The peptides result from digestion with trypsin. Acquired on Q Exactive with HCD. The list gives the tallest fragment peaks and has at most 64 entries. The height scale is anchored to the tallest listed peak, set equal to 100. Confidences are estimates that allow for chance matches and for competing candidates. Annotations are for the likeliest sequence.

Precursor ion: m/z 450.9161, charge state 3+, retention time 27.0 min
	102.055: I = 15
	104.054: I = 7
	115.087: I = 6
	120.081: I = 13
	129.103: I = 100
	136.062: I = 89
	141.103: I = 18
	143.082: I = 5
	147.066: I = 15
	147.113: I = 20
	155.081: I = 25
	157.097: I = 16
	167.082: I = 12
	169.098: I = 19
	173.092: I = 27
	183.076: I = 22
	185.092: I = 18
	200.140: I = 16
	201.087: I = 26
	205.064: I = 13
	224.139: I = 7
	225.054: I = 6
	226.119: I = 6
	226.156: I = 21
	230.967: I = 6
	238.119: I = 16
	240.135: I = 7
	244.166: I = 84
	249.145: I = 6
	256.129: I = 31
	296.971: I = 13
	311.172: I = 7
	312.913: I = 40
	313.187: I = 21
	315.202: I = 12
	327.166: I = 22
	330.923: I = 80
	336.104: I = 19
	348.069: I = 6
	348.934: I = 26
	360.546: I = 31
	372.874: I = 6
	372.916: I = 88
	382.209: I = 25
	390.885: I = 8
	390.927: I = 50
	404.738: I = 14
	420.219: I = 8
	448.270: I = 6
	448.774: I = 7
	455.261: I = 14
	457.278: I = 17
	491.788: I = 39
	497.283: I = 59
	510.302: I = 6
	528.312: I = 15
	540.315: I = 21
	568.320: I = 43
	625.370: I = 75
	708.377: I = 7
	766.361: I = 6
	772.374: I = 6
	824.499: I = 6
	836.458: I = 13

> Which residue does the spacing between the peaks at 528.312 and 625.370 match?
The match is proline (P): gap 97.058, residue mass 97.053.

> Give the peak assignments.
129.10 y1-H2O, 244.17 y2, 625.37 y7, 491.79 y11^2+, 256.13 int(APS), 360.55 y12^3+, 173.09 a2, 201.09 b2, 382.21 int(PAAAA), 327.17 int(AAPS), 183.08 b2-H2O, 226.16 y2-H2O, 540.32 y12^2+, 313.19 y7^2+, 147.11 y1, 457.28 y5, 238.12 int(APS-H2O), 102.06 a1, 528.31 y6, 455.26 int(PSAAK), 315.20 y3, 311.17 int(PAAA), 240.14 int(AAP), 824.50 y9, 448.27 y10^2+

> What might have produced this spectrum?
EAAPSAAKPAAAAPK 99%